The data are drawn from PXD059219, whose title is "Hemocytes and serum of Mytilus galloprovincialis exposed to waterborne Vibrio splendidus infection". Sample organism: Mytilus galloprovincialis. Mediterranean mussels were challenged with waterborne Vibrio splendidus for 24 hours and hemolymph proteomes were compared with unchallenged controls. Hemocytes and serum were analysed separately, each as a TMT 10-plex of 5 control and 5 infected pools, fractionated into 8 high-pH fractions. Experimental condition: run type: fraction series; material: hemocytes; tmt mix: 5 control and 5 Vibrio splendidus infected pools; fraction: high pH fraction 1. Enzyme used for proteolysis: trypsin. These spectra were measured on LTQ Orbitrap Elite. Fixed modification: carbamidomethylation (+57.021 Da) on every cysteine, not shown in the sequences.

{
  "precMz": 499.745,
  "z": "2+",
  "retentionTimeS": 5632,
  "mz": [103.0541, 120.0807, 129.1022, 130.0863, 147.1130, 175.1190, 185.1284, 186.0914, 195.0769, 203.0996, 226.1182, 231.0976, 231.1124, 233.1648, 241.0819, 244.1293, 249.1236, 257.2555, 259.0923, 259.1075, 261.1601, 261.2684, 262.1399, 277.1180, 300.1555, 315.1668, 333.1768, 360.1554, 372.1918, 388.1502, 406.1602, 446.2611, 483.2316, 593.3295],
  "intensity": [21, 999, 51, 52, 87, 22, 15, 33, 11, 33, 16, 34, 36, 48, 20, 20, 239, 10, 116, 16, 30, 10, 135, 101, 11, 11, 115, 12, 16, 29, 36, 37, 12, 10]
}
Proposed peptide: FEEFLADK
Chance of being right: 99%
Calculated monoisotopic mass: 997.4757 Da
Bonds covered: 6 of 7
Protein: glutathione transferase (MGAL_10B052408, A0A8B6CC47)
Protein positions: 137-144
Precursor neutral mass: 997.475 Da
Order taken from the database: F1-E2
Annotation: y1 at 147.1130 | y2 at 262.1399 | y3 at 333.1768 | y4 at 446.2611 | y5 at 593.3295 | b2 at 277.1180 | b3 at 406.1602 | y1-18 at 129.1022 | y1-17 at 130.0863 | y2-18 at 244.1293 | y3-18 at 315.1668 | b2-18 at 259.1075 | b3-18 at 388.1502 | a2 at 249.1236 | LA internal at 185.1284 | EE-28 internal at 231.0976 | FL-28 internal at 233.1648 | EE-18 internal at 241.0819 | EE internal at 259.0923 | FL internal at 261.1601 | LAD internal at 300.1555 | imm. F at 120.0807